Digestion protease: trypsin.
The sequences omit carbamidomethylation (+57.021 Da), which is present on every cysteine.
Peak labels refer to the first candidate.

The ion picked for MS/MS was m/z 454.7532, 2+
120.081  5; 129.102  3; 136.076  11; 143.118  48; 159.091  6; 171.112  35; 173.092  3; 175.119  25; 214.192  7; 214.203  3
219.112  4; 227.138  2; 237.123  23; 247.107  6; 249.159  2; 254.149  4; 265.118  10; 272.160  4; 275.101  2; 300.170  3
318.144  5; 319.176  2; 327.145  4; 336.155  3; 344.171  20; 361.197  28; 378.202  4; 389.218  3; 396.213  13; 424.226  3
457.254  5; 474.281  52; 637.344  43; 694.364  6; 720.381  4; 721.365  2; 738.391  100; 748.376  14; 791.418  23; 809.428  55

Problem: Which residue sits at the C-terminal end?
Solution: R, arginine.

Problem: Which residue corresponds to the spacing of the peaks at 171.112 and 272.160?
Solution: Taking the difference yields 101.048, in agreement with threonine (T), residue mass 101.048.

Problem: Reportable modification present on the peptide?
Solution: No modification to report.

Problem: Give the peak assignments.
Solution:
immonium Y: 136.08
a2: 143.12
immonium W: 159.09
b2: 171.11
int(AT): 173.09
y1: 175.12
int(TY-CO): 237.12
int(TY-H2O): 247.11
b3-H2O: 254.15
int(TY): 265.12
b3: 272.16
int(IW): 300.17
int(ATY-H2O): 318.14
y4++: 319.18
int(ATY): 336.16
y2-NH3: 344.17
y2: 361.20
int(TYI): 378.20
y6-H2O++: 396.21
y3-NH3: 457.25
y3: 474.28
y4: 637.34
y5-H2O: 720.38
y5-NH3: 721.37
y5: 738.39
y6-H2O: 791.42
y6: 809.43

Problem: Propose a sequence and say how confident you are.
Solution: VATYIWR (0.99)